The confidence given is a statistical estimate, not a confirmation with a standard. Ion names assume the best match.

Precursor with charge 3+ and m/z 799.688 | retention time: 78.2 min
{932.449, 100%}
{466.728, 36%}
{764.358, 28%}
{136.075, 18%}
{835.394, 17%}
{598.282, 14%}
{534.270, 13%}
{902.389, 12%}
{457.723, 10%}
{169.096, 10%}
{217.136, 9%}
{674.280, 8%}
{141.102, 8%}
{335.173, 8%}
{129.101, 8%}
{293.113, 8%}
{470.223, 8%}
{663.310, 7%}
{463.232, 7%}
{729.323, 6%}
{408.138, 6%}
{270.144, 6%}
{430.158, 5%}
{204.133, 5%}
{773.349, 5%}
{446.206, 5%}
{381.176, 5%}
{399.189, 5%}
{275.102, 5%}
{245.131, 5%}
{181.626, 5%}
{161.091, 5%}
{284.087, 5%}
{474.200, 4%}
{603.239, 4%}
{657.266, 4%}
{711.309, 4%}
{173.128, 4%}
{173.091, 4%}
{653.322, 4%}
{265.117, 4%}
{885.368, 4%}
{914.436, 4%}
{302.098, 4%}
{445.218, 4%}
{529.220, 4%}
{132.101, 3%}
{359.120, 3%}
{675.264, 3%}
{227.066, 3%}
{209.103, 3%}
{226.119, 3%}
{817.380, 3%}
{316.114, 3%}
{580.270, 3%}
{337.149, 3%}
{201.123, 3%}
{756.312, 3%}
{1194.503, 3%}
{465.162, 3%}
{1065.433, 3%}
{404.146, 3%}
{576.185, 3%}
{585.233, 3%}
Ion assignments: [(204.133, "y2"), (335.173, "y3"), (463.232, "y4"), (534.270, "y5"), (663.310, "y6"), (764.358, "y7"), (835.394, "y8"), (932.449, "y9"), (466.728, "y9++"), (245.131, "b2"), (474.200, "b4"), (603.239, "b5"), (674.280, "b6"), (773.349, "b7"), (902.389, "b8"), (1194.503, "b10"), (129.101, "y1-H2O"), (445.218, "y4-H2O"), (446.206, "y4-NH3"), (817.380, "y8-H2O"), (914.436, "y9-H2O"), (457.723, "y9-H2O++"), (585.233, "b5-H2O"), (885.368, "b8-NH3"), (217.136, "a2"), (141.102, "internal-PA-CO"), (169.096, "internal-PA"), (173.091, "internal-AT"), (265.117, "internal-EY-CO"), (270.144, "internal-PAT"), (275.102, "internal-EY-H2O"), (284.087, "internal-EDG-H2O"), (293.113, "internal-EY"), (302.098, "internal-EDG"), (316.114, "internal-DEA"), (359.120, "internal-NDE"), (399.189, "internal-PATE"), (408.138, "internal-YED"), (430.158, "internal-NDEA"), (465.162, "internal-YEDG"), (470.223, "internal-PATEA"), (598.282, "internal-PATEAQ"), (136.075, "Imm-Y")]
Candidates, best first:
#1 MLNDEAVEYEDGVPATEAQMGK, probability 99%
Monoisotopic mass: 2396.0512 Da
Explained intensity: 85%
Bond coverage: 15 of 21
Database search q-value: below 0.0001
Neutral mass: 2396.042 Da
Stretches of unproven order: M1-L2, N3-D4, Y9-E10, D11-V13, G21-K22

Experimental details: The sample is from Arabidopsis thaliana. The proteins had been digested by trypsin. MS instrument: Orbitrap Fusion | fragmentation: HCD.